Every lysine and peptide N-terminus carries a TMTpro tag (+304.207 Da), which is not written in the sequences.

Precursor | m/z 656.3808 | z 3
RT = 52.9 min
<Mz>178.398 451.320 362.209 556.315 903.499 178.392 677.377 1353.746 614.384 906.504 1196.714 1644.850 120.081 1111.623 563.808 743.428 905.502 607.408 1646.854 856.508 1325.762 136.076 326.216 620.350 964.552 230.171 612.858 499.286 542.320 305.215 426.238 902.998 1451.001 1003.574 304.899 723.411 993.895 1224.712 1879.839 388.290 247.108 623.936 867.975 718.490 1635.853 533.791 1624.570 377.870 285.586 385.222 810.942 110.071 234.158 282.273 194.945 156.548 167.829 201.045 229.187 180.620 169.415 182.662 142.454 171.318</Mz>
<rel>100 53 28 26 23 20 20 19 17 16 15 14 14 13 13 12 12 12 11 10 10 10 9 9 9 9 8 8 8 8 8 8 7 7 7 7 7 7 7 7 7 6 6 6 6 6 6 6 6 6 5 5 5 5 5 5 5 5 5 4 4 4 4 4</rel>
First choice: RFDQLFLEYK
Confidence: 99%
Error: +1.6 ppm | Cleavages seen: 7 of 9 | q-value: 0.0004 | Protein: SAGA complex subunit SPT7 (SPT7, P35177) | Protein's organism: Saccharomyces cerevisiae | Precursor neutral mass: 1966.121 Da | Order not shown by the fragments: R1-D3
Ion assignments:
* 120.081 = imm. F
* 136.076 = imm. Y
* 305.215 = cleaved tag
* 362.209 = b3 2+
* 426.238 = b4 2+
* 451.320 = y1
* 556.315 = b6 2+
* 612.858 = b7 2+
* 614.384 = y2
* 677.377 = b8 2+
* 723.411 = b3
* 743.428 = y3
* 856.508 = y4
* 964.552 = b5
* 1003.574 = y5
* 1111.623 = b6
* 1196.714 = a7
* 1224.712 = b7
* 1325.762 = a8
* 1353.746 = b8

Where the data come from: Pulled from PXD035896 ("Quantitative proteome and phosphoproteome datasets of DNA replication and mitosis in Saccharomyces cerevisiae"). The material is from Saccharomyces cerevisiae. Sample conditions: strain: W303; material: cells; genotype: wild type; medium: YEPD (yeast extract, peptone, glucose); method: TMT isobaric labelling. Proteolysis: trypsin. Fragmentation was done with HCD.